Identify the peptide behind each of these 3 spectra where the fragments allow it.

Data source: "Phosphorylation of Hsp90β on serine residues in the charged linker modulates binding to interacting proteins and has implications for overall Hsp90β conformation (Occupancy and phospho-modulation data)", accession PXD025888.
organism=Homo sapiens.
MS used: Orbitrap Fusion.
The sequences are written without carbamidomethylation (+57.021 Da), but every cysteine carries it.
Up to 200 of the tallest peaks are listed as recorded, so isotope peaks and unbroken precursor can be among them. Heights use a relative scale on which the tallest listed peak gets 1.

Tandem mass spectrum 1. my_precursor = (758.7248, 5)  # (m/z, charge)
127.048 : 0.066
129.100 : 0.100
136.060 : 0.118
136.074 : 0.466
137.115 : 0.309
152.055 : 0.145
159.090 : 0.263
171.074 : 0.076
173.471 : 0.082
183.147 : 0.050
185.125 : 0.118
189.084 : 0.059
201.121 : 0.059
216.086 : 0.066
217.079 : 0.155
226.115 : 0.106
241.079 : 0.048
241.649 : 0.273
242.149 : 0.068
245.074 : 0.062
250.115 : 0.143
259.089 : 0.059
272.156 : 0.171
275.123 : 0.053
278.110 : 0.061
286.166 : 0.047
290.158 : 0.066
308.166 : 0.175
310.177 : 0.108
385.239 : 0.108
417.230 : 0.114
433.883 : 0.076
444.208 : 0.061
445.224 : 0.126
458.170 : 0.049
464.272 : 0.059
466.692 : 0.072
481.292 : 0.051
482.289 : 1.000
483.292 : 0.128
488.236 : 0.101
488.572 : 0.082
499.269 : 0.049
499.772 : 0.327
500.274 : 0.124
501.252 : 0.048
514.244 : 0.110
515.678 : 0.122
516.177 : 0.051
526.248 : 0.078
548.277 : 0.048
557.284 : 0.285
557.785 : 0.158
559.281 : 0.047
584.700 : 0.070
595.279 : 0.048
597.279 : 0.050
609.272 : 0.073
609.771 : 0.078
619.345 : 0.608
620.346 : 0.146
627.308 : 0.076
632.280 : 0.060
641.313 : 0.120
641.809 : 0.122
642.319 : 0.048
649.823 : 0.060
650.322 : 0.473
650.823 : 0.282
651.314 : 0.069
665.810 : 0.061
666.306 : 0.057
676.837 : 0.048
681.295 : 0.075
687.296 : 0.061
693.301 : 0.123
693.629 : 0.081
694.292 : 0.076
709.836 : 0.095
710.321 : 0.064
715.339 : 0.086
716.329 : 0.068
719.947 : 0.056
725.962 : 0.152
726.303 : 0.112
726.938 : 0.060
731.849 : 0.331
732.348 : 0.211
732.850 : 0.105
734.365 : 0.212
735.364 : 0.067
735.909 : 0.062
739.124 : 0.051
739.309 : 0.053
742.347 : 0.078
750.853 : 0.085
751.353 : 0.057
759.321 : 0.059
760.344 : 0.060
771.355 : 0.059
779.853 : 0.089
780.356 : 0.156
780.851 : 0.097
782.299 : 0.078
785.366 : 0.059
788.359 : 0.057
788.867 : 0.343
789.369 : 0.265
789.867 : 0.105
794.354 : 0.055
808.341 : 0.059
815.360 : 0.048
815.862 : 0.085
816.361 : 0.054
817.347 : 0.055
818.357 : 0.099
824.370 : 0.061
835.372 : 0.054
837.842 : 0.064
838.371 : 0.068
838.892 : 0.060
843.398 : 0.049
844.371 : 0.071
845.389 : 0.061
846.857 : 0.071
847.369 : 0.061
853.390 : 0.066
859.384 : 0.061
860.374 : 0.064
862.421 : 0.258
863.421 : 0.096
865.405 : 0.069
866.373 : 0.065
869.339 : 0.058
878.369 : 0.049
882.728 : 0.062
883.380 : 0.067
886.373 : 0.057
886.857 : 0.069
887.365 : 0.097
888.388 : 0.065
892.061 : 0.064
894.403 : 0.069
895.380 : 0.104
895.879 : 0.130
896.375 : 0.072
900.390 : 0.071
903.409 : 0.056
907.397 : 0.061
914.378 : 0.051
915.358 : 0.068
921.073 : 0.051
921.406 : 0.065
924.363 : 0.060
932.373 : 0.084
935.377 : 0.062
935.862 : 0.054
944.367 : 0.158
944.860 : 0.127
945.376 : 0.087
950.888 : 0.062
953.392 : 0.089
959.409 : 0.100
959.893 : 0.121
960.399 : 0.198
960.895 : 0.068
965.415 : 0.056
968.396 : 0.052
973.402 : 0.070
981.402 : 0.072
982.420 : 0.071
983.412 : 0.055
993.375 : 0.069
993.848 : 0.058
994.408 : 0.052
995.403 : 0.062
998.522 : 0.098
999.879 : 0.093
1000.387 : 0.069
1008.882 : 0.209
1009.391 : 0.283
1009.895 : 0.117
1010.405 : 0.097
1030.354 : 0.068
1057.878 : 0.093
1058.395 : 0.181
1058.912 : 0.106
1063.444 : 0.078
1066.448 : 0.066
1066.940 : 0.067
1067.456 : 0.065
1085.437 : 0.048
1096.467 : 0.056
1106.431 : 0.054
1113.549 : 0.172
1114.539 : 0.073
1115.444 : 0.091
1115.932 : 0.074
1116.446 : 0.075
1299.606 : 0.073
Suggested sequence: IGHHSTS(+79.97)DDSS(+79.97)AYR(+10.01)SVDEVNYWDK(+8.01)QDHPISR(+10.01), probability 15% or IGHHSTS(+79.97)DDS(+79.97)SAYR(+10.01)SVDEVNYWDK(+8.01)QDHPISR(+10.01), probability 15% or IGHHS(+79.97)TSDDSS(+79.97)AYR(+10.01)SVDEVNYWDK(+8.01)QDHPISR(+10.01), probability 15% or IGHHS(+79.97)TSDDS(+79.97)SAYR(+10.01)SVDEVNYWDK(+8.01)QDHPISR(+10.01), probability 10%
The doubt is over which residue is modified.
Fragment matches for the leading candidate: 136.074 [Imm-Y] | 159.090 [Imm-W] | 171.074 [ST-H2O internal] | 185.125 [y1] | 189.084 [ST internal] | 201.121 [IS internal] | 217.079 [DE-CO internal] | 241.649 [y4++] | 242.149 [y4++ isotope] | 245.074 [DE internal] | 250.115 [NY-CO internal] | 272.156 [y2] | 275.123 [HH internal] | 278.110 [NY internal] | 290.158 [b3-H2O] | 308.166 [b3] | 310.177 [y5++] | 385.239 [y3] | 417.230 [a4] | 433.883 [y10+++] | 445.224 [b4] | 458.170 [b8++] | 464.272 [y4-H2O] | 466.692 [b9-H3PO4++] | 482.289 [y4] | 483.292 [y4 isotope] | 488.236 [y11+++] | 488.572 [y11+++ isotope] | 499.772 [y8++] | 500.274 [y8++ isotope] | 514.244 [b5-H2O] | 515.678 [b9++] | 516.177 [b9++ isotope] | 526.248 [y12+++] | 548.277 [y9-H2O++] | 557.284 [y9++] | 557.785 [y9++ isotope] | 559.281 [y13+++] | 619.345 [y5] | 620.346 [y5 isotope] | 641.313 [y10-H2O++] | 641.809 [y10-NH3++] | 642.319 [y10-NH3++ isotope] | 650.322 [y10++] | 650.823 [y10++ isotope] | 651.314 [y10++ 2nd isotope] | 731.849 [y11++] | 732.348 [y11++ isotope] | 732.850 [y11++ 2nd isotope] | 734.365 [y6] | 735.364 [y6 isotope] | 739.124 [p-H3PO4^5] | 779.853 [y12-H2O++] | 780.356 [y12-NH3++] | 780.851 [y12-NH3++ isotope] | 782.299 [b7-H2O] | 788.867 [y12++] | 789.369 [y12++ isotope] | 789.867 [y12++ 2nd isotope] | 817.347 [b8-H3PO4] | 845.389 [y7-NH3] | 862.421 [y7] | 863.421 [y7 isotope] | 886.857 [b16-H3PO4++] | 887.365 [b16-H3PO4++ isotope] | 894.403 [y14-NH3++] | 932.373 [b9-H3PO4] | 935.862 [b16++] | 944.367 [b17-H3PO4++] | 944.860 [b17-H3PO4++ isotope] | 945.376 [b17-H3PO4++ 2nd isotope] | 993.375 [b17++] | 998.522 [y8] | 1008.882 [b18-H3PO4++] | 1009.391 [b18-H3PO4++ isotope] | 1009.895 [b18-H3PO4++ 2nd isotope] | 1010.405 [b18-H3PO4++ 3rd isotope] | 1030.354 [b9] | 1057.878 [b18++] | 1058.395 [b18++ isotope] | 1058.912 [b18++ 2nd isotope] | 1113.549 [y9] | 1114.539 [y9 isotope] | 1115.444 [b20-H3PO4++] | 1115.932 [b20-H3PO4++ isotope] | 1116.446 [b20-H3PO4++ 2nd isotope]

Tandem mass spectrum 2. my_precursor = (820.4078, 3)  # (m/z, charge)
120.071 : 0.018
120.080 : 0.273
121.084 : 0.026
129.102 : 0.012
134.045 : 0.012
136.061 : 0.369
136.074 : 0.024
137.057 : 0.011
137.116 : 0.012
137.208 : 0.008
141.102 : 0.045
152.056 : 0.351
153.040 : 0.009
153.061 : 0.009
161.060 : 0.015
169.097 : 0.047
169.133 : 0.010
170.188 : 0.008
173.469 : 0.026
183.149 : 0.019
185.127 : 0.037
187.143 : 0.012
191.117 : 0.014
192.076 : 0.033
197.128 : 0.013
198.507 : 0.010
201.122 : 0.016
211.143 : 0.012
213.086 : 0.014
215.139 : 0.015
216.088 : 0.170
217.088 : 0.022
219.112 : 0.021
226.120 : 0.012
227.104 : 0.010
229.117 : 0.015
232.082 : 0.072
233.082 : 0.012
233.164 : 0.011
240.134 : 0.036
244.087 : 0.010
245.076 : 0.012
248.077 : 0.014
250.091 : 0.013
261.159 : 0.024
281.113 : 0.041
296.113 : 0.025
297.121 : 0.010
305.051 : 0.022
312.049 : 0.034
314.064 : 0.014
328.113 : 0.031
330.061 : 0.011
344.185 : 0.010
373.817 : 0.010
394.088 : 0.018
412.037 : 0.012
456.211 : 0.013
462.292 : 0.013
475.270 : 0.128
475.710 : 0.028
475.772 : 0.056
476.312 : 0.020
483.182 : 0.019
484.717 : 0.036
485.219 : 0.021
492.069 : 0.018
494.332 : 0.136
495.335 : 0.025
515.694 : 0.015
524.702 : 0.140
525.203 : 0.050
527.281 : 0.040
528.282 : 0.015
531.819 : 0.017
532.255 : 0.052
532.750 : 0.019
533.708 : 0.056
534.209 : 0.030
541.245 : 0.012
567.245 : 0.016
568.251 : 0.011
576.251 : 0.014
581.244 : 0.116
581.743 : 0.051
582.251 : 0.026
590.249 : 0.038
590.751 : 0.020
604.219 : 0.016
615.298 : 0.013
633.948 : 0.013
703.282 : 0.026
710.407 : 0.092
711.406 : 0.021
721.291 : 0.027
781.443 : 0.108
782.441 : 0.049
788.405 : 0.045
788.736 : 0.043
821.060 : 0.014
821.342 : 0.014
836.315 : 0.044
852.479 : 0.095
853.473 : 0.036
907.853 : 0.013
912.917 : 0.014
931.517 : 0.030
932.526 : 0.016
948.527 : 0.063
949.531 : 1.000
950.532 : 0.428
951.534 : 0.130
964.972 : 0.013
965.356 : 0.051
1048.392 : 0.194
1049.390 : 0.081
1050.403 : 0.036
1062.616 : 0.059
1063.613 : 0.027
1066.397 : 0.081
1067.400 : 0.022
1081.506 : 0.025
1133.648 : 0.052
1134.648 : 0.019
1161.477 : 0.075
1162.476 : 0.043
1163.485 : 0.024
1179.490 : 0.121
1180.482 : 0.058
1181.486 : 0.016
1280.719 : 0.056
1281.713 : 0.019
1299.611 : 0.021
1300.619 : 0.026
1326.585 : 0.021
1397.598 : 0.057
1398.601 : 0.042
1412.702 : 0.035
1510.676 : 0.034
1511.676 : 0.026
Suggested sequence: R(+10.01)GSS(+79.97)GSVDETLFALPAASEPVIR(+10.01), probability 45% or R(+10.01)GS(+79.97)SGSVDETLFALPAASEPVIR(+10.01), probability 40% or R(+10.01)GSSGS(+79.97)VDETLFALPAASEPVIR(+10.01), probability 10%
The doubt is over which residue is modified.
Fragment matches for the leading candidate: 120.080 [Imm-F] | 121.084 [Imm-F isotope] | 141.102 [PA-CO internal] | 169.097 [PA internal] | 169.133 [PV-CO internal] | 183.149 [LP-CO internal] | 185.127 [y1] | 187.143 [TL-CO internal] | 197.128 [PV internal] | 211.143 [LP internal] | 215.139 [TL internal] | 219.112 [b5-H3PO4++] | 227.104 [EP internal] | 233.164 [LF-CO internal] | 240.134 [PAA internal] | 245.076 [DE internal] | 261.159 [LF internal] | 344.185 [ETL internal] | 456.211 [PAASE internal] | 475.270 [y9++] | 475.772 [y9++ isotope] | 483.182 [b9++] | 484.717 [b10-H3PO4++] | 485.219 [b10-H3PO4++ isotope] | 494.332 [y4] | 495.335 [y4 isotope] | 524.702 [b10-H2O++] | 525.203 [b10-H2O++ isotope] | 531.819 [y10++] | 533.708 [b10++] | 534.209 [b10++ isotope] | 581.244 [b11-H2O++] | 581.743 [b11-H2O++ isotope] | 582.251 [b11-H2O++ 2nd isotope] | 590.249 [b11++] | 590.751 [b11++ isotope] | 703.282 [b7-H2O] | 710.407 [y6] | 711.406 [y6 isotope] | 721.291 [b7] | 781.443 [y7] | 782.441 [y7 isotope] | 836.315 [b8] | 852.479 [y8] | 853.473 [y8 isotope] | 931.517 [y9-H2O] | 932.526 [y9-H2O isotope] | 949.531 [y9] | 950.532 [y9 isotope] | 951.534 [y9 2nd isotope] | 965.356 [b9] | 1048.392 [b10-H2O] | 1049.390 [b10-H2O isotope] | 1050.403 [b10-H2O 2nd isotope] | 1062.616 [y10] | 1063.613 [y10 isotope] | 1066.397 [b10] | 1067.400 [b10 isotope] | 1081.506 [b21++] | 1133.648 [y11] | 1134.648 [y11 isotope] | 1161.477 [b11-H2O] | 1162.476 [b11-H2O isotope] | 1163.485 [b11-H2O 2nd isotope] | 1179.490 [b11] | 1180.482 [b11 isotope] | 1181.486 [b11 2nd isotope] | 1280.719 [y12] | 1281.713 [y12 isotope] | 1299.611 [b13-H3PO4] | 1300.619 [b13-H3PO4 isotope] | 1397.598 [b13] | 1398.601 [b13 isotope] | 1412.702 [b14-H3PO4] | 1510.676 [b14] | 1511.676 [b14 isotope]

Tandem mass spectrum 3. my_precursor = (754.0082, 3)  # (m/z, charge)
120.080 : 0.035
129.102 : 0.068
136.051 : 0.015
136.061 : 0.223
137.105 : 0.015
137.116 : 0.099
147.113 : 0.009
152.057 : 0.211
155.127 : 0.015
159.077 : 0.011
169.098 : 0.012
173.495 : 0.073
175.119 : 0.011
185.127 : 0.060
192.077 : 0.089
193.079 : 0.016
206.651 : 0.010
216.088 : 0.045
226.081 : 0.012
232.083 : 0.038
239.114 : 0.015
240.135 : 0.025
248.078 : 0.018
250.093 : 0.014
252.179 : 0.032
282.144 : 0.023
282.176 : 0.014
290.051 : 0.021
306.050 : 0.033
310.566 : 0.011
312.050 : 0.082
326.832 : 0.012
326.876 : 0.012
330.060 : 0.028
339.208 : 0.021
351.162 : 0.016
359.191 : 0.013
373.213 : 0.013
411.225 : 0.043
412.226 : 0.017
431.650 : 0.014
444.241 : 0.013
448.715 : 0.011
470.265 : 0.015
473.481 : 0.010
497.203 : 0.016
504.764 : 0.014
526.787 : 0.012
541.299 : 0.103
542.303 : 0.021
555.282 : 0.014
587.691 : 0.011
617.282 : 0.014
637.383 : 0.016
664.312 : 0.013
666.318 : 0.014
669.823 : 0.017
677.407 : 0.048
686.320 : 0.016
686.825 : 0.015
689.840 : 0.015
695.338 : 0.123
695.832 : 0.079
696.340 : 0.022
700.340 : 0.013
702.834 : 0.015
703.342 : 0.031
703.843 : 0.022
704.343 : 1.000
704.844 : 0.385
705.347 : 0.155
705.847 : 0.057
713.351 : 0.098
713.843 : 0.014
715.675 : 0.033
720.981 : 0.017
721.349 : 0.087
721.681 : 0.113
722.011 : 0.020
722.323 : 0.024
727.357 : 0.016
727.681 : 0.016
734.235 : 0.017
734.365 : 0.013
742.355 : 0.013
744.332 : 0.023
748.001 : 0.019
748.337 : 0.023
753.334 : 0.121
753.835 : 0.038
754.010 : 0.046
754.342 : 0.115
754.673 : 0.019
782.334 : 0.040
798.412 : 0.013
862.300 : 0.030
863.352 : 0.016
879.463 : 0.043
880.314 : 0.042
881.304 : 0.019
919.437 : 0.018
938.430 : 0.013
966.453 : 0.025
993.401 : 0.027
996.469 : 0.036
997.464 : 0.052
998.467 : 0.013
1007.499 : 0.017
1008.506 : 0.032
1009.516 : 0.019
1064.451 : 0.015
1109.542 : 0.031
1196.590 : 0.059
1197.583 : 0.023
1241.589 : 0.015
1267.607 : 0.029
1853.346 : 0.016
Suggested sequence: R(+10.01)DS(+79.97)SESQLASTESDK(+8.01)PTTGR(+10.01), probability 65% or R(+10.01)DSS(+79.97)ESQLASTESDK(+8.01)PTTGR(+10.01), probability 30%
The doubt is over which residue is modified.
Fragment matches for the leading candidate: 185.127 [y1] | 282.144 [b2] | 339.208 [y6++] | 351.162 [b3-H3PO4] | 373.213 [LAST internal] | 431.650 [b7-H2O++] | 444.241 [y4] | 497.203 [b8++] | 504.764 [y9++] | 541.299 [y5] | 542.303 [y5 isotope] | 555.282 [y10++] | 677.407 [y6] | 721.349 [p-H3PO4+++] | 721.681 [p-H3PO4+++ isotope] | 722.011 [p-H3PO4+++ 2nd isotope] | 734.235 [b6-H2O] | 748.001 [p-H2O+++] | 748.337 [p-H2O+++ isotope] | 754.010 [p+++] | 754.342 [p+++ isotope] | 754.673 [p+++ 2nd isotope] | 782.334 [b7-H3PO4] | 798.412 [y15++] | 862.300 [b7-H2O] | 879.463 [y8] | 880.314 [b7] | 881.304 [b7 isotope] | 966.453 [b9-H3PO4] | 993.401 [b8] | 1008.506 [y9] | 1009.516 [y9 isotope] | 1064.451 [b9] | 1109.542 [y10] | 1196.590 [y11] | 1197.583 [y11 isotope] | 1267.607 [y12]